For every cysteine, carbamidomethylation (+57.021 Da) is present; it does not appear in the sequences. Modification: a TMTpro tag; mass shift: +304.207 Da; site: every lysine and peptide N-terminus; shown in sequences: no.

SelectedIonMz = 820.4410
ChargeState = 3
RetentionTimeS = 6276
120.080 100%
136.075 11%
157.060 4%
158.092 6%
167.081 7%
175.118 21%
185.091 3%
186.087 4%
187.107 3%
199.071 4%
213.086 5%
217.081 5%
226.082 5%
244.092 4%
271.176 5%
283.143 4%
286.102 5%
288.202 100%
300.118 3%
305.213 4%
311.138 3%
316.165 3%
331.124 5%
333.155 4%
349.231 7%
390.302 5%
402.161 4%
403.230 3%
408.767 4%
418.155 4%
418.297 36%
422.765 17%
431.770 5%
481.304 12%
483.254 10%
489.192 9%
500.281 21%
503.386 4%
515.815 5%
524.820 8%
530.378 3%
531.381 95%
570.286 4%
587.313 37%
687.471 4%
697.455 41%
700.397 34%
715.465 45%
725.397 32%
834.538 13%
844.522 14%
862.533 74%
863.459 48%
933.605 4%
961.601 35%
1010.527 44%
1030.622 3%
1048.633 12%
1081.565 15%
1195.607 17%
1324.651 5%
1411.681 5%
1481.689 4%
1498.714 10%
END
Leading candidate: LLPSFVSSENAFYLSPDIR (firm)
Modifications: only the fixed ones
Elemental formula: C108[13C]7H176N24[15N]2O33
Precursor error: -2.3 ppm
Explained intensity: 89%
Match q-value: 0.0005
Protein match: Collagen alpha-3(VI) chain (COL6A3, P12111)
Protein positions: 2815-2833
Protein's organism: Homo sapiens
Observed mass: 2458.301 Da
Residues the ladder does not order: P3-S4
Ions assigned: y1 at 175.118, y2 at 288.202, y3 at 403.230, y4 at 500.281, y5 at 587.313, y6 at 700.397, y7 at 863.459, y8 at 1010.527, y9 at 1081.565, y10 at 1195.607, y11 at 1324.651, y12 at 1411.681, y13 at 1498.714, b1 at 418.297, b2 at 531.381, b4 at 715.465, b5 at 862.533, b6 at 961.601, b7 at 1048.633, y1-17 at 158.092, y2-17 at 271.176, y4-17 at 483.254, y5-17 at 570.286, y13-17 at 1481.689, b4-18 at 697.455, b5-18 at 844.522, b7-18 at 1030.622, a1 at 390.302, a2 at 503.386, a4 at 687.471, a5 at 834.538, a6 at 933.605, PS-18 internal at 167.081, PS internal at 185.091, NA internal at 186.087, VS internal at 187.107, SE-18 internal at 199.071, PD internal at 213.086, SE internal at 217.081, EN-18 internal at 226.082, EN internal at 244.092, FY-28 internal at 283.143, SPD internal at 300.118, FY internal at 311.138, SEN internal at 331.124, NAF internal at 333.155, SENA internal at 402.161, SSEN internal at 418.155, immonium F at 120.080, immonium Y at 136.075, cleaved tag at 305.213

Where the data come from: The sample is from Homo sapiens. Proteins were digested with trypsin. Instrument = Orbitrap Exploris 480; fragmentation = HCD.